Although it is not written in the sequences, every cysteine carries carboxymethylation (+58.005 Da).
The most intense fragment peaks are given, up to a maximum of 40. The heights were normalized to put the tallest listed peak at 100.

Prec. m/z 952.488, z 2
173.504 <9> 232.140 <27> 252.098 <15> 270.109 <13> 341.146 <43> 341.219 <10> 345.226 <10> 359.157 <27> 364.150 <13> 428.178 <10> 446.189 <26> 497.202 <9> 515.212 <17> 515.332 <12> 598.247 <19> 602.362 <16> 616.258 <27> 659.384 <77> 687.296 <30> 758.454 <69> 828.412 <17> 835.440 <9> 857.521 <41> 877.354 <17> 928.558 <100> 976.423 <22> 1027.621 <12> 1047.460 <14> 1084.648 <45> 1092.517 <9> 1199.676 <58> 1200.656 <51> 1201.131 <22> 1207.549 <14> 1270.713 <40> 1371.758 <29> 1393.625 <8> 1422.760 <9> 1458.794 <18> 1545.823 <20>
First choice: (ac)-ASSASSTADGVAVVGSGLIGR
Match confidence: almost certain, 99%
Elemental formula: C78H134N24O31
Monoisotopic mass: 1902.9647 Da
Residues whose order the peaks leave open: A1-A4, G17-L18, G20-R21
Interpreted peaks:
* 232.140 = y2+
* 270.109 = b3-H2O+
* 341.146 = b4-H2O+
* 341.219 = int. GLIG
* 345.226 = y3+
* 359.157 = b4+
* 428.178 = b5-H2O+
* 446.189 = b5+
* 515.212 = b6-H2O+
* 515.332 = y5+
* 602.362 = y6+
* 616.258 = b7-H2O+
* 659.384 = y7+
* 687.296 = b8-H2O+
* 758.454 = y8+
* 857.521 = y9+
* 877.354 = b10+
* 928.558 = y10+
* 976.423 = b11+
* 1027.621 = y11+
* 1047.460 = b12+
* 1084.648 = y12+
* 1199.676 = y13+
* 1270.713 = y14+
* 1371.758 = y15+
* 1458.794 = y16+
* 1545.823 = y17+
Probable second peptide in the scan: FTDFWDYTPKPEPSSS [z=2] - b3+ 364.150, y8+ 828.412, y10+ 1092.517, y11+ 1207.549, y12+ 1393.625

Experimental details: Material from Sus scrofa was analysed. Sample details: material: vocal fold; treatment: decellularized. Digestion was done with trypsin. Tandem mass spectra were obtained on Orbitrap Fusion.